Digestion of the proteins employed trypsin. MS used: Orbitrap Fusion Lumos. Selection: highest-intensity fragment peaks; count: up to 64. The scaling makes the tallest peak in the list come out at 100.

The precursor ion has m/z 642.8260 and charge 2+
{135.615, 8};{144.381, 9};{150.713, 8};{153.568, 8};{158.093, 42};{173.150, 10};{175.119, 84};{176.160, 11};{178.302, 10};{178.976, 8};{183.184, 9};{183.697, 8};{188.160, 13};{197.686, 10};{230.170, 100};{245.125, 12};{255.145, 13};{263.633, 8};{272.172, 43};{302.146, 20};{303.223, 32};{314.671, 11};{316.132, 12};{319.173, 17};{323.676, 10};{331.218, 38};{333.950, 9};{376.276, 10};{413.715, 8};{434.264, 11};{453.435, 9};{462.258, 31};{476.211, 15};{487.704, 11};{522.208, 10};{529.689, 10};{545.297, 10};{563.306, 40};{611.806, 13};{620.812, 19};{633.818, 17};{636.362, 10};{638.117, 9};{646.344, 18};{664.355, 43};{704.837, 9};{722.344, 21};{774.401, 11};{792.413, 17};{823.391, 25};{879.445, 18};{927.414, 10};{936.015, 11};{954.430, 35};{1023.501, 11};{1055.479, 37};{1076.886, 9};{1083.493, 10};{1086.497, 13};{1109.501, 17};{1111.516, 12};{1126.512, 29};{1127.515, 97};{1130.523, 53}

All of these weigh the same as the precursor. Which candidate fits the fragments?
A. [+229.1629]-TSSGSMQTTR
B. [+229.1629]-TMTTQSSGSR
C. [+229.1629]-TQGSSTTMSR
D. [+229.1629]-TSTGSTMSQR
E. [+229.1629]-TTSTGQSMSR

B fits best.

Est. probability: 99%
Explained peaks: 158.093 -> y1-NH3, 175.119 -> y1, 230.170 -> whole tag, 245.125 -> y2-NH3, 302.146 -> y3-NH3, 303.223 -> a1, 319.173 -> y3, 331.218 -> b1, 434.264 -> a2, 462.258 -> b2, 476.211 -> y5-NH3, 545.297 -> b3-H2O, 563.306 -> b3, 633.818 -> p-H2O++, 636.362 -> a4, 646.344 -> b4-H2O, 664.355 -> b4, 722.344 -> y7, 774.401 -> b5-H2O, 792.413 -> b5, 823.391 -> y8, 879.445 -> b6, 954.430 -> y9, 1023.501 -> b8